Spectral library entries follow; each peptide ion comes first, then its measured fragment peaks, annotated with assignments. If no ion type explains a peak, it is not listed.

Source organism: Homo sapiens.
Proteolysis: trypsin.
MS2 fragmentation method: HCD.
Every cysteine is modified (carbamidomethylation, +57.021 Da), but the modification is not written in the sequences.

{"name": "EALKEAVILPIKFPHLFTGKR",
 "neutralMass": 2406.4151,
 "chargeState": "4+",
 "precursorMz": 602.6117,
 "peakList": [[955.546, 100, "y8"], [721.430, 53, "y6"], [741.412, 53, "b7"], [183.149, 49, "LP-CO internal"], [854.495, 47, "b8"], [1102.618, 40, "y9"], [608.351, 38, "y5"], [486.308, 36, "PIKF internal"], [720.926, 25, "y12++"], [723.399, 24, "b7-H2O"], [211.144, 22, "LP internal"], [175.119, 20, "y1"], [339.238, 19, "PIK internal"], [461.285, 18, "y4"], [836.486, 16, "b8-H2O"], [642.346, 15, "b6"], [1230.719, 14, "y10"], [428.249, 13, "KEAV internal"], [235.118, 13, "PH internal"], [242.185, 11, "LK internal"], [858.493, 11, "y7"], [201.087, 10, "b2"], [300.154, 10, "EAV internal"], [624.336, 10, "b6-H2O"], [173.092, 10, "a2"], [553.300, 6, "b5-H2O"], [480.954, 6, "y12+++"], [185.128, 5, "AL internal"], [258.143, 5, "KE internal"], [672.403, 5, "y11++"], [720.416, 5, "PIKFPH internal"]]}
Confidence: 0.99